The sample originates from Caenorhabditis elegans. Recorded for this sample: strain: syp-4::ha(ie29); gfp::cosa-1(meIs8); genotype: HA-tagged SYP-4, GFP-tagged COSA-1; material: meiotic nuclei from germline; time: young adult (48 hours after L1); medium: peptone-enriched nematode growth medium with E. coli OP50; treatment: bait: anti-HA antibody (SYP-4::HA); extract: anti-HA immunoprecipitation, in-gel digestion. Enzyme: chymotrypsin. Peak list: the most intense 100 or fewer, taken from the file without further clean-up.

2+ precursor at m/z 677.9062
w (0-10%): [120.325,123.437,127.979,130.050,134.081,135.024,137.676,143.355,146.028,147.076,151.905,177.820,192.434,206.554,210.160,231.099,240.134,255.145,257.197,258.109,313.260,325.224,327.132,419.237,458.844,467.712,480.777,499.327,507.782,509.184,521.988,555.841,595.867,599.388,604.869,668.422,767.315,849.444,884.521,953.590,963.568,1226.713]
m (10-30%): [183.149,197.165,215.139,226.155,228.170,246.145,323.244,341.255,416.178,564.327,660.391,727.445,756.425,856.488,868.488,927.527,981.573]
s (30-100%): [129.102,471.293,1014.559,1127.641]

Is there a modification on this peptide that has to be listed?
No modifications to list.

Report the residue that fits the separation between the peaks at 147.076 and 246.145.
The gap is 99.069, which matches valine (V), residue mass 99.068.

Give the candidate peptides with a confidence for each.
KVISAEGAKPKVQ
Estimated probability: 0.99

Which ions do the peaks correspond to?
m/z 147.08: y1
m/z 246.15: y2
m/z 471.29: y4
m/z 599.39: y5
m/z 727.45: y7
m/z 856.49: y8
m/z 927.53: y9
m/z 1014.56: y10
m/z 507.78: y10++
m/z 1127.64: y11
m/z 564.33: y11++
m/z 1226.71: y12
m/z 228.17: b2
m/z 341.26: b3
m/z 499.33: b5
m/z 756.43: b8
m/z 884.52: b9
m/z 981.57: b10
m/z 604.87: b12++
m/z 130.05: y1-NH3
m/z 210.16: b2-H2O
m/z 323.24: b3-H2O
m/z 963.57: b10-H2O
m/z 595.87: b12-H2O++
m/z 313.26: a3
m/z 226.16: int KP
m/z 258.11: int AEG
m/z 325.22: int PKV

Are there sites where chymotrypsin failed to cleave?
Missed cleavages: none.

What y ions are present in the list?
y1, y2, y4, y5, y7, y8, y9, y10, y11 and y12.